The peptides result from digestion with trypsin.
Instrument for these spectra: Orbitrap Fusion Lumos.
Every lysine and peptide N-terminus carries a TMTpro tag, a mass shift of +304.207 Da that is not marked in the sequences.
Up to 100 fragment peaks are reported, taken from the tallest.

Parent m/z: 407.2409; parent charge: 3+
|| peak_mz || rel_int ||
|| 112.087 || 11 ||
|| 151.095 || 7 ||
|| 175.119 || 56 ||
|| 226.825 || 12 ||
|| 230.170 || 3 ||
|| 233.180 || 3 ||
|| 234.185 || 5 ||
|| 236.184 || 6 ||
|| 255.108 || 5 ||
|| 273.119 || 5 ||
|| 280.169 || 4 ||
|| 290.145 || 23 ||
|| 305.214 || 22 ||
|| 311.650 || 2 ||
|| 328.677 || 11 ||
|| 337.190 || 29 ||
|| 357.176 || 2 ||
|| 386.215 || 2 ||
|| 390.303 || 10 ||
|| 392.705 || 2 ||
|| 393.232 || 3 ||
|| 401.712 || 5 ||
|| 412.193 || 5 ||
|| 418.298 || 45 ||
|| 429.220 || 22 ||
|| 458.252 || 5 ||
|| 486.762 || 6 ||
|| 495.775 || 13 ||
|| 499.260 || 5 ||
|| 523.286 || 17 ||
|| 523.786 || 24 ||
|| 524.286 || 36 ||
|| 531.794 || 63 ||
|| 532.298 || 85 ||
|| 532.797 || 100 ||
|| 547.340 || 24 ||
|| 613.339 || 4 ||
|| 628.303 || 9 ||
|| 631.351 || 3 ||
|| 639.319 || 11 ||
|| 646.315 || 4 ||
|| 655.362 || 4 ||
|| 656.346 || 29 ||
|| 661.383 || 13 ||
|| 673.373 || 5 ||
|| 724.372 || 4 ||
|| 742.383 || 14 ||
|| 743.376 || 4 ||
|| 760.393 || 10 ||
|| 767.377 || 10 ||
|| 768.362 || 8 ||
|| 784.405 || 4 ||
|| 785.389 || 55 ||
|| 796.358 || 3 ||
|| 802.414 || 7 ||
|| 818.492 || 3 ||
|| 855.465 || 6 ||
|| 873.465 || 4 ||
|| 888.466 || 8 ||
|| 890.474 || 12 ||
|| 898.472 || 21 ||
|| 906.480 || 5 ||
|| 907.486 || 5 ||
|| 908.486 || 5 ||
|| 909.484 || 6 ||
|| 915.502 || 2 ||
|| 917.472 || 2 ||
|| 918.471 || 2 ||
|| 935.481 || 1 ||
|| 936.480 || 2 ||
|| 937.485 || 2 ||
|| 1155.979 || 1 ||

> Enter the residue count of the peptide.
The peptide has 7 residues.

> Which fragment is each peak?
y1 175.119; y2 290.145; y4(2+) 280.169; y5 673.373; y5(2+) 337.190; y6 802.414; y6(2+) 401.712; b1 418.298; b2 547.340; b3 661.383; y2-NH3 273.119; y3-NH3 429.220; y5-H2O 655.362; y5-NH3 656.346; y5-NH3(2+) 328.677; y6-H2O 784.405; y6-NH3 785.389; y6-H2O(2+) 392.705; a1 390.303; int. ENL 357.176; int. NLRD 499.260; immonium R-NH3 112.087; whole tag 305.214

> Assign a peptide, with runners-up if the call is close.
#1 LENLRDR, 95%

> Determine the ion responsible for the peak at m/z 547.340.
The peak at m/z 547.340 is the ion b2, which here means the first 2 residues (LE), charge 1+.

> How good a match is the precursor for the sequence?
Theoretical m/z 407.2408; mass error +0.3 ppm.

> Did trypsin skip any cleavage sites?
1, C-terminal to R5.